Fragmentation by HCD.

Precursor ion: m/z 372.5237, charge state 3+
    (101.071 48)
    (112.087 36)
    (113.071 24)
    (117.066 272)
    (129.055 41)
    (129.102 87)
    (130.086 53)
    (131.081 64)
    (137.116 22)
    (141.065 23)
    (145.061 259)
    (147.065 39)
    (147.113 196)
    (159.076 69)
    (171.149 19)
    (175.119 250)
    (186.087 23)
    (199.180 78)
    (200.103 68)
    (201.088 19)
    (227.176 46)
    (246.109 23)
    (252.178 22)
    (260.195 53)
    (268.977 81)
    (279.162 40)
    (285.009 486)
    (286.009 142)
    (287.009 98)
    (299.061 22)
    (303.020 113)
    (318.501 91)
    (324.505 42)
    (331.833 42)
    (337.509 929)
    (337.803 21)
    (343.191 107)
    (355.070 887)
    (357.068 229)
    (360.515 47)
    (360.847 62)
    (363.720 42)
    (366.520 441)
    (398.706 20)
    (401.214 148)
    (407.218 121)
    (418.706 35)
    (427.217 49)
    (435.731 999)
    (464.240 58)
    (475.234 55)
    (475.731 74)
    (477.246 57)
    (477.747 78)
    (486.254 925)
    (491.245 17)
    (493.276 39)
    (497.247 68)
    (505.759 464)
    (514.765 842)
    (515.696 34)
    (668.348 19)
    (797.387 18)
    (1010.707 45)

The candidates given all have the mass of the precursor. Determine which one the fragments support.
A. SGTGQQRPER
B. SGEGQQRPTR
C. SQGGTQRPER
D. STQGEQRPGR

(A)
The number of matched b and y ions is 10 for A, 4 for B, 5 for C and 3 for D.

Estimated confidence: secure, 99%
Peak annotations: 435.731 (y7++), 486.254 (y8++), 514.765 (y9++), 505.759 (y9-H2O++), 366.520 (precursor-H2O+++), 117.066 (a2), 145.061 (b2), 175.119 (y1), 401.214 (y3), 407.218 (y6++), 343.191 (y5++), 159.076 (GT internal), 131.081 (GT-CO internal), 477.246 (y8-H2O++), 427.217 (y7-NH3++), 101.071 (Imm-Q), 324.505 (y8+++), 279.162 (y4++), 112.087 (Imm-R-NH3), 186.087 (GQ internal), 141.065 (GT-H2O internal), 246.109 (b3), 398.706 (y6-NH3++), 668.348 (y5-NH3)